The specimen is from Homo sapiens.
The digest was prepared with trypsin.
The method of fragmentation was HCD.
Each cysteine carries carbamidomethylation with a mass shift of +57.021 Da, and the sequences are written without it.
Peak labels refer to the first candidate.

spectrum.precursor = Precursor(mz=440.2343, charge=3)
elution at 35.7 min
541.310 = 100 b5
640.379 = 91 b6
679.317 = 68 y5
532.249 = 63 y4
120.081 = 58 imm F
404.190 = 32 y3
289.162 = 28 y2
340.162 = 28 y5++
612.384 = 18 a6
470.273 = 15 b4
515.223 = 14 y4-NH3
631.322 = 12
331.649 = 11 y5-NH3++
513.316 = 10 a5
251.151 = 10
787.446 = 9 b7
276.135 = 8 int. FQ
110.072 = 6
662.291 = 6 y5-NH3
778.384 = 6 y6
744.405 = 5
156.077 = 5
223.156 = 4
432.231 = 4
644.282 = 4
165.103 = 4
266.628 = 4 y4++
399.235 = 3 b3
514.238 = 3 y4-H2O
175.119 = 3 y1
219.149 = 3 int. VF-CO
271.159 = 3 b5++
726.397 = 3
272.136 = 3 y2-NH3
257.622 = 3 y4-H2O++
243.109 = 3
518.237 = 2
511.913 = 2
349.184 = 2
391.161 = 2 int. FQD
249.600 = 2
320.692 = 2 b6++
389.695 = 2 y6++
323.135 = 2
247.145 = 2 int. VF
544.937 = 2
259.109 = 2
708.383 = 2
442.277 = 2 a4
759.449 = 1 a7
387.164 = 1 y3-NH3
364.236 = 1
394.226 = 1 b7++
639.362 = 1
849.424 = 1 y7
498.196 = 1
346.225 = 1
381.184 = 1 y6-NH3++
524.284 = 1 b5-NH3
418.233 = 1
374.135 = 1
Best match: REIAAVFQDNR (prob. 99%)
Molecular formula: C56H91N19O18
Theoretical neutral mass: 1317.6789 Da
Share of listed intensity explained: 88%
Bonds covered: 8 of 10
Protein match: Large ribosomal subunit protein uL10m (MRPL10, Q7Z7H8)
Position in protein: 84-94
Taxon: Homo sapiens
Precursor neutral mass: 1317.681 Da